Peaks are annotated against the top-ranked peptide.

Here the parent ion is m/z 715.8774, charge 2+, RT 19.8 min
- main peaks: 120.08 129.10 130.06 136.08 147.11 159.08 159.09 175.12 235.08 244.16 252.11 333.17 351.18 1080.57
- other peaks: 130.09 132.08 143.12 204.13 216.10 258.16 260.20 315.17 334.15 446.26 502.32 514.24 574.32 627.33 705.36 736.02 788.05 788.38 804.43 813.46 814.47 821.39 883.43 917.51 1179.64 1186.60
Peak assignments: y1 +K 147.11 | y2 +E[Carbamidomethyl] 333.17 | y3 +I 446.26 | y5 +GA 574.32 | y6 +M 705.36 | y7 +V 804.43 | y8 +L 917.51 | y9 +Y 1080.57 | y10 +V 1179.64 | b2 +NH 252.11 | b3 +V 351.18 | b4 +Y 514.24 | b5 +L 627.33 | y1-H2O 129.10 | y1-NH3 130.09 | y2-H2O 315.17 | b2-NH3 235.08 | b3-NH3 334.15 | Imm-Y 136.08
Shortlist:
- NHVYLVMGAIE[Carbamidomethyl]K | medium, 75%
Observed mass: 1429.740 Da

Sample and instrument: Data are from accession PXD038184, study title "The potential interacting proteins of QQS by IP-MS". Sample: Arabidopsis thaliana. The study looks for proteins that interact with QQS during Arabidopsis pollen development. Anther proteins from wild type and from plants overexpressing tagged QQS (35S:QQS-Flag or 35S:QQS-GFP) at flower stages 12-15 were immunoprecipitated with anti-Flag or GFP-Trap beads and analysed by mass spectrometry. Recorded for this sample: material: anthers; time: flower stage 12-15; extract: immunoprecipitate. Proteolysis: trypsin. Instrument = LTQ; fragmentation = HCD.